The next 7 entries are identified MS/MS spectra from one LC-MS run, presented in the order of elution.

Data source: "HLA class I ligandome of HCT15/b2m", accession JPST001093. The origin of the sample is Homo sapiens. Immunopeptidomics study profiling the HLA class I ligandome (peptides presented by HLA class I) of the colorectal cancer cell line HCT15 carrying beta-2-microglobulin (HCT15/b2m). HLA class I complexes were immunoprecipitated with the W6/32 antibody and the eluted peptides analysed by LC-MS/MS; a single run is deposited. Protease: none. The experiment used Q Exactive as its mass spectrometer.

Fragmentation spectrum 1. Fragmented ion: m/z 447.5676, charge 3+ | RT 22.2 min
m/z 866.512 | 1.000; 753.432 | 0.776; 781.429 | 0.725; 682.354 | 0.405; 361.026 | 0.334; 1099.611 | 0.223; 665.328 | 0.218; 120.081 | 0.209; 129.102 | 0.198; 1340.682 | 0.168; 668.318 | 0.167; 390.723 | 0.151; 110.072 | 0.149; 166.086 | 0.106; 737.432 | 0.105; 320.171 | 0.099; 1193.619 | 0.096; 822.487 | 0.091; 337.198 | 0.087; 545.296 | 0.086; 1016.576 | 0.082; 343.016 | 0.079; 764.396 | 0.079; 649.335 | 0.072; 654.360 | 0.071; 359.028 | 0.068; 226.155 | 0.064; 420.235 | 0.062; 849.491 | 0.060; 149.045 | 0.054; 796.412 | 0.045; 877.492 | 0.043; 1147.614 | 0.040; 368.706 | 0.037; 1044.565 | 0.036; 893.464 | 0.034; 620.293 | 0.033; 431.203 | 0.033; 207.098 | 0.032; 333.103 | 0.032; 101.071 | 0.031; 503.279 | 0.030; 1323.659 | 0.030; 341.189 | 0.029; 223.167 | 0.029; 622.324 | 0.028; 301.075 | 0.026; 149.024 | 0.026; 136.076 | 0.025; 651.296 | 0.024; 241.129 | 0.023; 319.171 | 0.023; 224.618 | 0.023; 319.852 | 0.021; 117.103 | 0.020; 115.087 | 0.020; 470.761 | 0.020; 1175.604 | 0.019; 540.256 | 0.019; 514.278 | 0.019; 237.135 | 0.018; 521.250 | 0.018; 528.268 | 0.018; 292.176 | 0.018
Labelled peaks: 120.081 = F immonium, 1340.682 = precursor, 668.318 = y5, 166.086 = y1, 320.171 = b2, 1016.576 = a8, 420.235 = a3, 796.412 = y6, 1147.614 = a9, 1044.565 = b8, 893.464 = y7, 431.203 = b3-NH3, 101.071 = Q immonium, 136.076 = Y immonium, 651.296 = y5-NH3, 224.618 = b3^2, 470.761 = b7-NH3^2, 1175.604 = b9, 540.256 = y4, 514.278 = b8-NH3^2, 292.176 = a2
ID: RYQPKQRSMF
Match probability: 90%
Alternative assignments: none in contention

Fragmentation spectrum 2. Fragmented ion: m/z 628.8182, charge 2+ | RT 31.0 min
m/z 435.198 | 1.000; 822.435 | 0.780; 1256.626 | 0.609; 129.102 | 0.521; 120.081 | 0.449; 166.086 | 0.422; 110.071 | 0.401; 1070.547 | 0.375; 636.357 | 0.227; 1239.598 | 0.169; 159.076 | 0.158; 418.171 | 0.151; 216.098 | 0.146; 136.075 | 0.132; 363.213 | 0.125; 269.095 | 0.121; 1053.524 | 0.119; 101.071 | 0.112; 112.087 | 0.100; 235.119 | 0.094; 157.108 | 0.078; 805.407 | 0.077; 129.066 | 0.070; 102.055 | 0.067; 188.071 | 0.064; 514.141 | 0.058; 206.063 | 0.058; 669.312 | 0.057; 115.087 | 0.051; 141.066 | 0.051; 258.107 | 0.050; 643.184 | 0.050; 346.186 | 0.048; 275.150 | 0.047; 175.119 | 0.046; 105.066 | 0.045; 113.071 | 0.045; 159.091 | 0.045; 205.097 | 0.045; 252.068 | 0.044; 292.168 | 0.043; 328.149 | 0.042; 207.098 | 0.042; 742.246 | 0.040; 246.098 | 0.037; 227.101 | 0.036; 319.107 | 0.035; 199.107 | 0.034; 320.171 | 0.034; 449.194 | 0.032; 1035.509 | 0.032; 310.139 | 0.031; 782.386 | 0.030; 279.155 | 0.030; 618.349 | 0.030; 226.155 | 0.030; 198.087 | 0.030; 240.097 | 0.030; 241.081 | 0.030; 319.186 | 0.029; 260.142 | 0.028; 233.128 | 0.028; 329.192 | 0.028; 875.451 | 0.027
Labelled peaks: 435.198 = b3, 822.435 = y6, 1256.626 = precursor, 110.071 = H immonium, 418.171 = b3-NH3, 136.075 = Y immonium, 112.087 = R-NH3 immonium, 805.407 = y6-NH3, 669.312 = b5, 159.091 = W immonium, 205.097 = y1, 320.171 = b2, 1035.509 = b8-NH3, 782.386 = b6, 618.349 = int(PHLNR)
ID: RYDPHLNRW
Match probability: 99%
Alternative assignments: none in contention

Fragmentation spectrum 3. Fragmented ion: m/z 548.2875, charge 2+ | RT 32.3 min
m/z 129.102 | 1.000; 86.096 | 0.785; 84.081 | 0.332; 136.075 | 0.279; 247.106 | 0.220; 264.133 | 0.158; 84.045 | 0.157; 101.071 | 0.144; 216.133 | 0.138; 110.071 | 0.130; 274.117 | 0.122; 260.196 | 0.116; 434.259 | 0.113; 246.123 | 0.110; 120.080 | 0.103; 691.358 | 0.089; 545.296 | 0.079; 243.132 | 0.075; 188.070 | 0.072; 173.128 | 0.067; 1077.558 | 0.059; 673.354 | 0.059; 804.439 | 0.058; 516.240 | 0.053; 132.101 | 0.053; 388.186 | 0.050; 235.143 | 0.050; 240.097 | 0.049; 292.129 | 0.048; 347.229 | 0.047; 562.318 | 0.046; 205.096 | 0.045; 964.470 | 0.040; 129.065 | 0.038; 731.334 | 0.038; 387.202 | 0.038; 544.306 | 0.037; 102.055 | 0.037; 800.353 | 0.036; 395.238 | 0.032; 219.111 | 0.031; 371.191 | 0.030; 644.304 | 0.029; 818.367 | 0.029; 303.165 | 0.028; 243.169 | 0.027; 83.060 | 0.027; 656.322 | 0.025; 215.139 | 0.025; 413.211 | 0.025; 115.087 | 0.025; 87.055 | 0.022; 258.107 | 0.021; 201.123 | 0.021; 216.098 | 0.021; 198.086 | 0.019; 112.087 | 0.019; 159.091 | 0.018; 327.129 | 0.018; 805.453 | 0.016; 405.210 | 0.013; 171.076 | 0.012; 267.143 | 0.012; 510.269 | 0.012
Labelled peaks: 86.096 = L/I immonium, 84.081 = K-NH3 immonium, 136.075 = Y immonium, 264.133 = a2, 84.045 = E-H2O immonium, 101.071 = a1, 216.133 = int(SK), 274.117 = b2-H2O, 260.196 = y2, 434.259 = y4, 691.358 = y6, 545.296 = y5-NH3, 243.132 = int(LE), 673.354 = y6-H2O, 804.439 = y7, 516.240 = b4-H2O, 132.101 = y1, 388.186 = b3-NH3, 240.097 = int(EQ-H2O), 292.129 = b2, 347.229 = y3, 562.318 = y5, 964.470 = b8, 731.334 = b6-H2O, 387.202 = b3-H2O, 544.306 = y5-H2O, 102.055 = E immonium, 371.191 = int(LEQ), 644.304 = b5-H2O, 818.367 = b7-H2O, 303.165 = int(SSK), 243.169 = y2-NH3, 215.139 = int(LE-CO), 258.107 = int(EQ), 216.098 = int(QS), 198.086 = int(QS-H2O), 405.210 = b3
ID: QYLEQSSKL
Match probability: 99%
Alternative assignments: none in contention

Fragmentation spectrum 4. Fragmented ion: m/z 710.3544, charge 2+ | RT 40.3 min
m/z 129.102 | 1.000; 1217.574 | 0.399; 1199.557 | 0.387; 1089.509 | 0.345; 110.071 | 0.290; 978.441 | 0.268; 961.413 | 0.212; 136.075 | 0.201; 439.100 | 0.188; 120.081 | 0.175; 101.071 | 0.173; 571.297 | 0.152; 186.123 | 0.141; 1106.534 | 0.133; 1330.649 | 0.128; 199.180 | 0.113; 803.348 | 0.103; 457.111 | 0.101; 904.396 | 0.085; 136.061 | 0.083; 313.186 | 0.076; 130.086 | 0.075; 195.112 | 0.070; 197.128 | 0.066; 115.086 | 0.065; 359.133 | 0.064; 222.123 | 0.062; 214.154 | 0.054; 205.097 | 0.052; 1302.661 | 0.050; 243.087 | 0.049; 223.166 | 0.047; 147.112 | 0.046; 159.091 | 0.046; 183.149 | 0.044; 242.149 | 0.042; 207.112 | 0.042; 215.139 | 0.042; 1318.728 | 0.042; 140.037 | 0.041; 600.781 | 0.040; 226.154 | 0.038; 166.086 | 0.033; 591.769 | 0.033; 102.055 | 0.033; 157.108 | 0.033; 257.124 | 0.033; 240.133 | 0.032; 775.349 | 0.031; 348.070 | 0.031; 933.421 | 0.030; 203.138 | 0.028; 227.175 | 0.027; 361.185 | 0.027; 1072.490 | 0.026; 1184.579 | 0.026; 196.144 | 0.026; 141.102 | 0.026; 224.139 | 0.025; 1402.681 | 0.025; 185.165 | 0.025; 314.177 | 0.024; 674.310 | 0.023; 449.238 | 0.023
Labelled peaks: 1217.574 = b10, 1199.557 = b10-H2O, 1089.509 = b9, 961.413 = b8, 101.071 = Q immonium, 571.297 = b4, 1330.649 = b11, 803.348 = b6, 904.396 = b7, 313.186 = y3-H2O, 1302.661 = a11, 159.091 = W immonium, 600.781 = b10-NH3^2, 102.055 = E immonium, 775.349 = a6, 933.421 = a8, 203.138 = y2, 1072.490 = b9-NH3, 674.310 = b5
ID: RLWDCETGKQLA
Match probability: 99%
Alternative assignments: none in contention

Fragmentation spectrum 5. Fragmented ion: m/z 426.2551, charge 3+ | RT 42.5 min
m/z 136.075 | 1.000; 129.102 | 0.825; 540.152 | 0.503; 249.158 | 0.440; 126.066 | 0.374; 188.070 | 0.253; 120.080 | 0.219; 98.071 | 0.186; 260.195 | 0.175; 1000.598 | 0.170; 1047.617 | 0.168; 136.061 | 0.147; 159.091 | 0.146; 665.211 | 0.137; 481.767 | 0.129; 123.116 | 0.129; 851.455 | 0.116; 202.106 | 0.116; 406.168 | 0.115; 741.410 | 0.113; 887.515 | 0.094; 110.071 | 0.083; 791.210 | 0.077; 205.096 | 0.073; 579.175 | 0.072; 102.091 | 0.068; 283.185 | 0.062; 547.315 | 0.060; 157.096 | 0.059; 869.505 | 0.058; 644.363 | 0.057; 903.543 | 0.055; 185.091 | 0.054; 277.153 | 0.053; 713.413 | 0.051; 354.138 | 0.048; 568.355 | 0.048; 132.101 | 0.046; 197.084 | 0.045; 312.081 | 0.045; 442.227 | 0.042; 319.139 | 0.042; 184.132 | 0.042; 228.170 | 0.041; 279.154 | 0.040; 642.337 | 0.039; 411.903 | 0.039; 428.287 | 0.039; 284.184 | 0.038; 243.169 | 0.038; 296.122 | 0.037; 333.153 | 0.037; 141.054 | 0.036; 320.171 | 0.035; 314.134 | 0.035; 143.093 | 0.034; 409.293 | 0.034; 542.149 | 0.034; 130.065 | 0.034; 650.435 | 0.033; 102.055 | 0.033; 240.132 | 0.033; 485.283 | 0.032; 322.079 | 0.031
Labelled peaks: 136.075 = Y immonium, 249.158 = a2, 260.195 = y2, 1000.598 = y9, 903.543 = y8, 277.153 = b2, 132.101 = y1, 442.227 = int(PSEK), 642.337 = int(PSEKSL), 428.287 = int(KSLV), 243.169 = y2-NH3, 296.122 = int(PSE-H2O), 314.134 = int(PSE), 102.055 = E immonium
ID: IYPSEKSLVKL
Match probability: 85%
Alternative assignments: none in contention

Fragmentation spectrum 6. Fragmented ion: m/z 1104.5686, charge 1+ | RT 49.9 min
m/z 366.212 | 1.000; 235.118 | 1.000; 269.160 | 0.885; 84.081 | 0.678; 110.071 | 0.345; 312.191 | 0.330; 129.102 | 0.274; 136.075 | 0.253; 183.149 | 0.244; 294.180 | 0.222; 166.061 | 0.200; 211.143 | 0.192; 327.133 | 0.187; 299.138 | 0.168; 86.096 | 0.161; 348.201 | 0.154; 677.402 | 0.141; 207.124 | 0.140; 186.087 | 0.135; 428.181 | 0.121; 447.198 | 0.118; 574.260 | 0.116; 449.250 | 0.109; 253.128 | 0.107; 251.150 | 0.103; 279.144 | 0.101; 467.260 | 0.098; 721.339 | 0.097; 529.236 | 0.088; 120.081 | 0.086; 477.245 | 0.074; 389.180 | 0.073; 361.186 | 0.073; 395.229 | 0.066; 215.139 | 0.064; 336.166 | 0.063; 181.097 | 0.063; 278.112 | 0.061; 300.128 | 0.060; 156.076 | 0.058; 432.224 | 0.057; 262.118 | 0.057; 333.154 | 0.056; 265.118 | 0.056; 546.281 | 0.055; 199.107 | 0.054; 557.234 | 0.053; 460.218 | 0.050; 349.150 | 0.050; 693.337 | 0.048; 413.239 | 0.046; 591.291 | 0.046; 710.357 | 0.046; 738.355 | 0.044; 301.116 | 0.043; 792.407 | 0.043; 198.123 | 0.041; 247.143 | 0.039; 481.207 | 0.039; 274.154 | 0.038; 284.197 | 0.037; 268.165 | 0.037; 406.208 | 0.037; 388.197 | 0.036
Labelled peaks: 366.212 = y3, 269.160 = y2, 110.071 = H immonium, 312.191 = int(TPI), 136.075 = Y immonium, 294.180 = int(TPI-H2O), 327.133 = b2, 299.138 = a2, 86.096 = L/I immonium, 348.201 = y3-H2O, 677.402 = y6, 428.181 = b3, 449.250 = y4-H2O, 251.150 = y2-H2O, 467.260 = y4, 336.166 = int(TPH), 413.239 = int(TPIT)
ID: YYTPITPHL
Match probability: 99%
Alternative assignments: none in contention
Likely interfering peptide: KYNANFVTF (1+, m/z 1103.55): 406.208 = b3, 477.245 = b4, 591.291 = b5, 738.355 = b6

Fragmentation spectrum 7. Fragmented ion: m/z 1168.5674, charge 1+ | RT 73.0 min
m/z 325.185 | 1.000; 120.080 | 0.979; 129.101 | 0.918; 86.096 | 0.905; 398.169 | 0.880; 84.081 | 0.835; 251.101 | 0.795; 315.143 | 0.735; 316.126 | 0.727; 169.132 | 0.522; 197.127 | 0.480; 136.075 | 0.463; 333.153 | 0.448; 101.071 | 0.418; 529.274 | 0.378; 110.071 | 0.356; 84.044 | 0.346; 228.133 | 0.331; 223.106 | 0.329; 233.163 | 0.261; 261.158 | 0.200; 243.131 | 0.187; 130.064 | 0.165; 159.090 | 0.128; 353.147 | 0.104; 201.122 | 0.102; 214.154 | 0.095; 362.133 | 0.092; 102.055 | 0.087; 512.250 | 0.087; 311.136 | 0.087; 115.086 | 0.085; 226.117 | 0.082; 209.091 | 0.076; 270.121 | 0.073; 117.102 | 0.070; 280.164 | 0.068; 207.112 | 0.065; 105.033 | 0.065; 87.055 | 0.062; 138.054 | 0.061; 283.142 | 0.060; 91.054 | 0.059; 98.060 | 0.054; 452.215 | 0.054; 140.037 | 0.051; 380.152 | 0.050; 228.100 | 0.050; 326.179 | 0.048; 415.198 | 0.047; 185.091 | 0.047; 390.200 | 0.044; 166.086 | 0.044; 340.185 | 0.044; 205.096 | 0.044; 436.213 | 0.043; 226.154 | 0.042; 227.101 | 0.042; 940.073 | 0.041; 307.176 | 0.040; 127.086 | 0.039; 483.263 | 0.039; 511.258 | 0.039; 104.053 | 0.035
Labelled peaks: 325.185 = int(PVQ), 120.080 = F immonium, 86.096 = L/I immonium, 398.169 = b3, 251.101 = b2, 315.143 = y2-H2O, 136.075 = Y immonium, 333.153 = y2, 101.071 = Q immonium, 529.274 = y4, 84.044 = E-H2O immonium, 223.106 = a2, 159.090 = W immonium, 102.055 = E immonium, 512.250 = y4-NH3, 390.200 = int(FIE), 340.185 = int(IEP), 205.096 = y1, 511.258 = b4
ID: SYFIEPVQW
Match probability: 99%
Alternative assignments: none in contention